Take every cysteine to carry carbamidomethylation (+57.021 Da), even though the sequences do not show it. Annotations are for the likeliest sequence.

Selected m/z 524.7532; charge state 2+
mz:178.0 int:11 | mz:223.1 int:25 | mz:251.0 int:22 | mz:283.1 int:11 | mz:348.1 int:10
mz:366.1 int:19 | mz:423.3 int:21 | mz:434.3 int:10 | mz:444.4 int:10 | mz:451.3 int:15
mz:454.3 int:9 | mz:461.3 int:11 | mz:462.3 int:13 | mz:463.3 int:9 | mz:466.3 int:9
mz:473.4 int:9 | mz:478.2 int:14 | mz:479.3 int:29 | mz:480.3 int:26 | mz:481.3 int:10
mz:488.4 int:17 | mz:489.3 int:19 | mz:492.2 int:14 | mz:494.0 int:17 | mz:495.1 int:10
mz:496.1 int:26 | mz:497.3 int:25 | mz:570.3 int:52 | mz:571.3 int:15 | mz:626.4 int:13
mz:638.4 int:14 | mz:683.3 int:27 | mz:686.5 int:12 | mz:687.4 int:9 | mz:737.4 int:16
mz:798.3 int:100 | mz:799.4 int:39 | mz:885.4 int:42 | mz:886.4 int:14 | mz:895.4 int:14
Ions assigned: 223.1: a2+; 251.0: b2+; 348.1: b3-H2O+; 366.1: b3+; 423.3: y3+; 479.3: b4+; 570.3: y4+; 571.3: y4+ isotope; 683.3: y5+; 798.3: y6+; 799.4: y6+ isotope; 885.4: y7+; 886.4: y7+ isotope
Peptide: YSDLFFEK [almost certain, 99%]
Modifications: none
Theoretical neutral mass: 1047.4913 Da
Error: +0.5 ppm
Matched intensity: 53%
Backbone bonds with an ion: 5 of 7
From protein: Uncharacterized protein (TCDM_02058, V5B747)
Organism: Trypanosoma cruzi
Neutral mass: 1047.492 Da

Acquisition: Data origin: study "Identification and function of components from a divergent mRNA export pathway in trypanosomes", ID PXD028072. The sample was sourced from Trypanosoma cruzi Dm28c. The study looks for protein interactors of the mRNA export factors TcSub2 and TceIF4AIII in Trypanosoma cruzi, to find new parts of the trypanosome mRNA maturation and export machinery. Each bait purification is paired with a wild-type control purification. Sample conditions: strain: Dm28c; treatment: pull-down bait TcSub2. The digesting enzyme was trypsin. Instrument used: LTQ Orbitrap XL ETD. Low-resolution MS/MS; allow 0.5 m/z on fragment masses.